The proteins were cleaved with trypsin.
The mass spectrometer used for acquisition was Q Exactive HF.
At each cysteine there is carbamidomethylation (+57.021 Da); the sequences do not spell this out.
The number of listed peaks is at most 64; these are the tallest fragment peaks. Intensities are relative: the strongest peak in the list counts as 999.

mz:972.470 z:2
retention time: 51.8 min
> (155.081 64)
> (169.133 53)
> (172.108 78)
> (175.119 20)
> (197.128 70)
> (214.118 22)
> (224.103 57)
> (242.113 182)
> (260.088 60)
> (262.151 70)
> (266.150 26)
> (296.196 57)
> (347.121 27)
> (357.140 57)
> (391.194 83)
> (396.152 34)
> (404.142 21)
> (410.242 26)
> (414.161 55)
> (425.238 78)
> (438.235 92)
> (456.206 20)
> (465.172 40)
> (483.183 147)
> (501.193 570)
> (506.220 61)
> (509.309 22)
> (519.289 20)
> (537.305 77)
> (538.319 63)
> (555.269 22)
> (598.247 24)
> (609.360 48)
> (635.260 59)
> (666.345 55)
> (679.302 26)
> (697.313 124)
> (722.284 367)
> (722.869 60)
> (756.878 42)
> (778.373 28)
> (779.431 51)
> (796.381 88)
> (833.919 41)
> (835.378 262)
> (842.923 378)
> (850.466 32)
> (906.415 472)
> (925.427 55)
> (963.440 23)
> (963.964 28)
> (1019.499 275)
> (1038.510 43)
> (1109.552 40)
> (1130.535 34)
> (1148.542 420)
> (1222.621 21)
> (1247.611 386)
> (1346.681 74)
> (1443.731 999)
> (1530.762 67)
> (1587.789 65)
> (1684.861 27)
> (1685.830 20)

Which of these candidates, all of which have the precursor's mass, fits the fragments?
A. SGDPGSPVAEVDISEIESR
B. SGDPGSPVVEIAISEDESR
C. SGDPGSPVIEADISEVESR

B, that is, SGDPGSPVVEIAISEDESR.

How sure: 0.90
Ion assignments:
155.081 int(PG)
169.133 int(PV-CO)
175.119 y1
197.128 int(PV)
224.103 int(PGS-H2O)
242.113 int(PGS)
260.088 b3
262.151 y2
296.196 int(PVV)
357.140 b4
391.194 y3
396.152 b5-H2O
414.161 b5
425.238 int(PVVE)
438.235 int(PGSPV)
483.183 b6-H2O
501.193 b6
506.220 y4
537.305 int(PGSPVV)
538.319 int(PVVEI)
598.247 b7
609.360 int(PVVEIA)
635.260 y5
679.302 b8-H2O
697.313 b8
756.878 y14-H2O 2+
778.373 b9-H2O
796.381 b9
833.919 y16-H2O 2+
835.378 y7
842.923 y16 2+
906.415 y8
925.427 b10
1019.499 y9
1038.510 b11
1109.552 b12
1130.535 y10-H2O
1148.542 y10
1222.621 b13
1247.611 y11
1346.681 y12
1443.731 y13
1530.762 y14
1587.789 y15